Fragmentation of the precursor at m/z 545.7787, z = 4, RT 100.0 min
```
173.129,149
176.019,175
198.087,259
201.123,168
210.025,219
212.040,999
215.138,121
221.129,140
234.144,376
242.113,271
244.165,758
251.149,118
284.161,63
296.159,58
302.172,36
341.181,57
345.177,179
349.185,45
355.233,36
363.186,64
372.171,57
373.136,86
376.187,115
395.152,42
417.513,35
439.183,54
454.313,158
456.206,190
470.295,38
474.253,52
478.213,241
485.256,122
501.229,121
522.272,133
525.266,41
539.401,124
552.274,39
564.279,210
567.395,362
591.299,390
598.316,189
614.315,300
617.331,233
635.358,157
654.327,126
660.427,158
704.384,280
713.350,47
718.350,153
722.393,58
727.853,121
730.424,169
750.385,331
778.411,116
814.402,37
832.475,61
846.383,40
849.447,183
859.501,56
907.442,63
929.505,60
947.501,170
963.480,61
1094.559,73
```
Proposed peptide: LKDGAELEETFDKIIDESK [99%]
PTMs: none
Chemical formula: C95H154N22O36
Monoisotopic mass: 2179.0896 Da
Precursor mass error: -1.8 ppm
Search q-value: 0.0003
From protein: C3/C5 convertase (LOC106602980, A0A1S3RH23)
Precursor neutral mass: 2179.086 Da
Labelled peaks: y(5) at 591.30; y(2) at 234.14; b(6) at 614.32; y(6) at 704.38; y(4) at 478.21; y(10)++ at 598.32; y(3)-H2O at 345.18; y(8) at 947.50; y(12)-H2O++ at 718.35; y(11)-NH3++ at 654.33; int. DGAE at 373.14; y(9) at 1094.56; y(3) at 363.19; y(7) at 832.48; y(8)-H2O at 929.51; y(8)++ at 474.25; int. DKII at 470.30

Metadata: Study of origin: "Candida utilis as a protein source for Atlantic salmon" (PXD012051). Source species: Salmo salar. Sample conditions: material: blood plasma. Protease used: trypsin. Measured on Q Exactive.